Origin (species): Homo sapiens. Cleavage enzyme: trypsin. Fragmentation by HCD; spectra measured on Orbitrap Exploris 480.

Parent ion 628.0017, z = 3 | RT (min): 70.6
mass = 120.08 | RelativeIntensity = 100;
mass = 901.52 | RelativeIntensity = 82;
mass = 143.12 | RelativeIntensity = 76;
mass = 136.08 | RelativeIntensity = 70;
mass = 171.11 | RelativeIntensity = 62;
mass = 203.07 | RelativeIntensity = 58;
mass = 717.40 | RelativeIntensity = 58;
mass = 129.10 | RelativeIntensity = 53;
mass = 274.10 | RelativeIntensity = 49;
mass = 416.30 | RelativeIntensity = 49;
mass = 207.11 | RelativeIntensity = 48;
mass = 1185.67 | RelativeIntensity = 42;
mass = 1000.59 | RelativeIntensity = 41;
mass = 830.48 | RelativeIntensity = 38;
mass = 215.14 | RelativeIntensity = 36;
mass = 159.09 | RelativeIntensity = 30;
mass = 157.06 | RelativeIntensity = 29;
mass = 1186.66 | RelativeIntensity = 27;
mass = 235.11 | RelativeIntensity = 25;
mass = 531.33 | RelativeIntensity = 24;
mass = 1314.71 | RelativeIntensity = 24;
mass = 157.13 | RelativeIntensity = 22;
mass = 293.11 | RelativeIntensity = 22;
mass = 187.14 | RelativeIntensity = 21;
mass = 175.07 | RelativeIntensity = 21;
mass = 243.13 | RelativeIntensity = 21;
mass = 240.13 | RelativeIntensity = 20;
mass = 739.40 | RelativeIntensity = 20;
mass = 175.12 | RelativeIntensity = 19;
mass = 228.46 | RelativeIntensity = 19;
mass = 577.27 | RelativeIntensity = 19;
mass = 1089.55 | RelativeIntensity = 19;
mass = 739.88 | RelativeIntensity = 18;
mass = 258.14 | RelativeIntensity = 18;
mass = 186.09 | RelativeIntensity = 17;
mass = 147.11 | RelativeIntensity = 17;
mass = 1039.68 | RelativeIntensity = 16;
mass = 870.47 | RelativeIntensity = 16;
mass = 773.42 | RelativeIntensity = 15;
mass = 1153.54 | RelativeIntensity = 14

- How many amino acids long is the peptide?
  A total of 16 residues.

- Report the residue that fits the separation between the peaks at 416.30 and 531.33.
  The gap comes to 115.03. The residue that fits is aspartate (D), residue mass 115.03.

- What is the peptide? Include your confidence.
  VASFYEGQVAIWDLRK
Confidence: 0.99

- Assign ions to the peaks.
  120.08 -> F immonium, 129.10 -> y1-H2O, 136.08 -> Y immonium, 143.12 -> a2, 147.11 -> y1, 159.09 -> W immonium, 171.11 -> b2, 186.09 -> int(GQ), 207.11 -> int(SF-CO), 235.11 -> int(SF), 240.13 -> b3-H2O, 258.14 -> b3, 293.11 -> int(YE), 416.30 -> y3, 531.33 -> y4, 717.40 -> y5, 739.40 -> y12 2+, 830.48 -> y6, 901.52 -> y7, 1000.59 -> y8, 1185.67 -> y10, 1314.71 -> y11

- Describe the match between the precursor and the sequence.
  theoretical_mz=628.0001; error=+2.5 ppm.

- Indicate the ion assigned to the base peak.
  The peak at m/z 120.08 comes from F immonium, that is, the immonium ion of phenylalanine.